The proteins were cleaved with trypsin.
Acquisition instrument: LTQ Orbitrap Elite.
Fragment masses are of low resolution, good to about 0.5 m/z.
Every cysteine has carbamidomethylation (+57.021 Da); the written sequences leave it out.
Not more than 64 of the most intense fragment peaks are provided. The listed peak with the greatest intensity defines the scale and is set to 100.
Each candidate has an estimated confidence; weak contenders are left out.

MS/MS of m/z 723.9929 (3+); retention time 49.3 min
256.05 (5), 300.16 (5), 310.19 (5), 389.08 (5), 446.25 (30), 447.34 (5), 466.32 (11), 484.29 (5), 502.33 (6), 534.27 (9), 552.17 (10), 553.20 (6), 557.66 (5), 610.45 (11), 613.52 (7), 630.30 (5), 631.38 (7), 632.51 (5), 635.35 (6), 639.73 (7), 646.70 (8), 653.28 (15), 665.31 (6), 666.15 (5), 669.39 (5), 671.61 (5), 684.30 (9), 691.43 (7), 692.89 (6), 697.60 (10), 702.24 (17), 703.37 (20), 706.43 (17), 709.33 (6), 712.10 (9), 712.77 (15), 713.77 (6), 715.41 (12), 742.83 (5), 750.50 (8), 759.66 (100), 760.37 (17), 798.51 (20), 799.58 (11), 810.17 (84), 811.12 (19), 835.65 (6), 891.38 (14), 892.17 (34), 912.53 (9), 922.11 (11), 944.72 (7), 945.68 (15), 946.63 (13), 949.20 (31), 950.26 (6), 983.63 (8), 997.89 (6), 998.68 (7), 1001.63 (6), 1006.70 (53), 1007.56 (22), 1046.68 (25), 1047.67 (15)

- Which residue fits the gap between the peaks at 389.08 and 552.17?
  Subtraction gives 163.09, which matches the residue mass of tyrosine (Y) (163.06).

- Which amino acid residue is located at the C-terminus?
  K, lysine.

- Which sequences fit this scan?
    GTDDYTPEEHLTAAVMEYK 99%

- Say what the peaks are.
  256.05: b3-H2O, 310.19: y2, 389.08: b4, 552.17: b5, 653.28: b6, 669.39: y5, 759.66: y13(2+), 810.17: y14(2+), 891.38: y15(2+), 912.53: y8, 922.11: b17-H2O(2+), 949.20: y16(2+), 1006.70: y17(2+)

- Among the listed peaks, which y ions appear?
  y2, y5, y8, y13, y14, y15, y16 and y17.